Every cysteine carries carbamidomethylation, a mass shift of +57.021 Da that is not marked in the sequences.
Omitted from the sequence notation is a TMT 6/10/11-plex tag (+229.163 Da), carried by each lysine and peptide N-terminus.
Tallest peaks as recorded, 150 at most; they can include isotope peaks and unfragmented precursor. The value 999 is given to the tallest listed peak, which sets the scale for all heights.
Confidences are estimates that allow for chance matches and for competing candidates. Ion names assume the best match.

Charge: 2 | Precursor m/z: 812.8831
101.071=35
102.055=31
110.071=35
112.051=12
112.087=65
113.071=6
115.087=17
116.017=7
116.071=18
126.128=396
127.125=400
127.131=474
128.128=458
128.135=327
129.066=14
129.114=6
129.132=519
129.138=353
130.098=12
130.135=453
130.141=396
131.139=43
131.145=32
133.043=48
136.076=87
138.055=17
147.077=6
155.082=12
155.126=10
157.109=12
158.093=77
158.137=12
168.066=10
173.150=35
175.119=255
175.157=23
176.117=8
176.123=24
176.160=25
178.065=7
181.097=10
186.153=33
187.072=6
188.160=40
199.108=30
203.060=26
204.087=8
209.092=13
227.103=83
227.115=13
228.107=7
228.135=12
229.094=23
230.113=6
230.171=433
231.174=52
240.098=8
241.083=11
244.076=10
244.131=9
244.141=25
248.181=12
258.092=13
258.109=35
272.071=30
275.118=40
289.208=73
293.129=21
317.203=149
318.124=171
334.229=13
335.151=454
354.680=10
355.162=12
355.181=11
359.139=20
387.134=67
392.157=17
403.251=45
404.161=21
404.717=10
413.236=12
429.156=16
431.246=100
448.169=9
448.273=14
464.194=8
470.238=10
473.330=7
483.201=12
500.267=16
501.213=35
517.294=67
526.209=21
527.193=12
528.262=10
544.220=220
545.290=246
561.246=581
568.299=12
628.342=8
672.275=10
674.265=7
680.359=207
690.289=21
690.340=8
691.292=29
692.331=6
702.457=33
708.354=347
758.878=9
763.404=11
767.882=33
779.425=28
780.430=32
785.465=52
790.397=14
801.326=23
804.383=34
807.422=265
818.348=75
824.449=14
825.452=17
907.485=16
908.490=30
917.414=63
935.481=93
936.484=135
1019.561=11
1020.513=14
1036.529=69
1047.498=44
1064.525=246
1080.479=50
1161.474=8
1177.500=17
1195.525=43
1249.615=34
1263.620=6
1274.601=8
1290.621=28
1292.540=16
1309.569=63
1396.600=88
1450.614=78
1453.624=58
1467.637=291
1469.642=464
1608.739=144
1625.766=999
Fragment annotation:
| m/z | ion |
|---|---|
| 101.071 | immonium Q |
| 102.055 | immonium E |
| 112.087 | immonium R-NH3 |
| 126.128 | reporter |
| 127.125 | reporter |
| 127.131 | reporter |
| 128.128 | reporter |
| 128.135 | reporter |
| 129.114 | immonium R |
| 129.132 | reporter |
| 129.138 | reporter |
| 130.135 | reporter |
| 130.141 | reporter |
| 131.139 | reporter |
| 131.145 | reporter |
| 133.043 | immonium C(cam) |
| 136.076 | immonium Y |
| 157.109 | y1-H2O |
| 158.093 | y1-NH3 |
| 175.119 | y1 |
| 176.123 | y1 iso1 |
| 199.108 | internal-EP-CO |
| 209.092 | internal-EP-H2O |
| 227.103 | internal-EP |
| 228.107 | internal-EP iso1 |
| 228.135 | internal-VQ |
| 229.094 | internal-NN |
| 230.113 | internal-QE-CO |
| 230.171 | tag ion |
| 231.174 | tag ion iso1 |
| 240.098 | internal-QE-H2O |
| 258.109 | internal-QE |
| 289.208 | a1 |
| 317.203 | b1 |
| 318.124 | y2-NH3 |
| 335.151 | y2 |
| 355.162 | internal-QEP |
| 387.134 | internal-PEC |
| 392.157 | internal-NNY |
| 403.251 | a2 |
| 413.236 | b2-H2O |
| 431.246 | b2 |
| 464.194 | y3 |
| 517.294 | a3 |
| 528.262 | b3-NH3 |
| 544.220 | y4-NH3 |
| 545.290 | b3 |
| 561.246 | y4 |
| 672.275 | y5-H2O |
| 680.359 | a4 |
| 690.289 | y5 |
| 690.340 | b4-H2O |
| 708.354 | b4 |
| 779.425 | a5 |
| 790.397 | b5-NH3 |
| 801.326 | y6-NH3 |
| 807.422 | b5 |
| 818.348 | y6 |
| 907.485 | a6 |
| 917.414 | y7 |
| 935.481 | b6 |
| 1036.529 | a7 |
| 1047.498 | b7-NH3 |
| 1064.525 | b7 |
| 1080.479 | y8 |
| 1177.500 | y9-NH3 |
| 1290.621 | b9 |
Rank 1: SNNYVQEPECR (near certain, 99%)
Modifications: only the fixed ones
Formula: C64[13C]4H106N19[15N]O24S
Precursor mass error: +0.1 ppm
Bonds covered: 10 of 10
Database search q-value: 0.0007
Protein match: Transcription termination factor 4, mitochondrial (MTERF4, Q7Z6M4)
Residues: 60-70
Taxon: Homo sapiens
Measured neutral mass: 1623.752 Da
Order not shown by the fragments: none

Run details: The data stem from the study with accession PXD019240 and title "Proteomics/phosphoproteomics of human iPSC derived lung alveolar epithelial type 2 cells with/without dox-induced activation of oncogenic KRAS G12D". The sample is from Homo sapiens. Sample conditions: strain: iPSC line with NKX2-1 GFP and SFTPC tdTomato reporters; material: iPSC-derived alveolar epithelial type 2 cells; genotype: doxycycline-inducible KRAS G12D in AAVS1; extract: whole proteome; tmt mix: doxycycline vs vehicle. Cleavage enzyme: trypsin. Spectra from Q Exactive HF-X. These are deconvoluted peaks, so an ion of higher charge, the precursor included, can appear at its 1+ m/z.